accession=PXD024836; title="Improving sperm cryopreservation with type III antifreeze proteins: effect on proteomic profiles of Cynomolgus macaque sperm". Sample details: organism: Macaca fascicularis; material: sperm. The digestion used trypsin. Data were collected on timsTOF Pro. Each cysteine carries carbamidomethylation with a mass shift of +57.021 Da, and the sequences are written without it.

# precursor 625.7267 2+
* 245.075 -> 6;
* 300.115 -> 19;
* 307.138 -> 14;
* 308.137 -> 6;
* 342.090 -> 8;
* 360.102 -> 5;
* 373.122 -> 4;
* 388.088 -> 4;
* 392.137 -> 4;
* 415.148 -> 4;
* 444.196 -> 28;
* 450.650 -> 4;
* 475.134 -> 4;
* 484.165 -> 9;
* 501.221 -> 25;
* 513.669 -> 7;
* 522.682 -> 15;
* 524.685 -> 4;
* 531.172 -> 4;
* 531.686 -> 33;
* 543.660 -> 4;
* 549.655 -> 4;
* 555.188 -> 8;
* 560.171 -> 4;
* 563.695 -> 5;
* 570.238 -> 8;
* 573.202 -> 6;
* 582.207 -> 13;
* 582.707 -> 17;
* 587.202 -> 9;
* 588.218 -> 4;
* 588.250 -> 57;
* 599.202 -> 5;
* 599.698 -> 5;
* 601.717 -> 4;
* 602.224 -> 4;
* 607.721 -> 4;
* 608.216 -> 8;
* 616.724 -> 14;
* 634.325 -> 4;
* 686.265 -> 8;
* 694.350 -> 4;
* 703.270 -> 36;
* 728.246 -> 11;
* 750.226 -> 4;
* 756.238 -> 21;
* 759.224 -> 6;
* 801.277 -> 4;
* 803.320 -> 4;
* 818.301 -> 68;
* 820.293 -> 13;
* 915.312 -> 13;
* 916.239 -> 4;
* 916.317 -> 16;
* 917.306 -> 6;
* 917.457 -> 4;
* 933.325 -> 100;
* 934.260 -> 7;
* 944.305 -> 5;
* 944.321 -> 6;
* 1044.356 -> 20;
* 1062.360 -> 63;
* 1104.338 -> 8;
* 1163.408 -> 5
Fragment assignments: 307.138 [y2+] | 444.196 [y3+] | 501.221 [y4+] | 588.250 [y5+] | 703.270 [y6+] | 818.301 [y7+] | 933.325 [y8+] | 1062.360 [y9+] | 531.686 [y9++] | 1163.408 [y10+] | 582.207 [y10++] | 750.226 [b7+] | 944.321 [b9+] | 1104.338 [b10+] | 570.238 [y5-H2O+] | 801.277 [y7-NH3+] | 915.312 [y8-H2O+] | 1044.356 [y9-H2O+] | 522.682 [y9-H2O++] | 573.202 [y10-H2O++] | 300.115 [b3-H2O+] | 543.660 [b10-H2O++] | 916.317 [a9+] | 616.724 [precursor-H2O++] | 245.075 [internal ED] | 342.090 [internal EDD-H2O] | 360.102 [internal EDD] | 582.707 [y10++ 13C]
Candidates:
* STEDDDSGHCK (confidence 99%)
PTMs: only the fixed ones
Molecular formula: C46H71N15O24S
Calculated mass: 1249.4517 Da
Mass error: -10.3 ppm
Intensity explained: 74%
Bond coverage: 10 of 10
Precursor neutral mass: 1249.439 Da
Termini: one end was not made by the enzyme
Order not fixed by the main ion series: none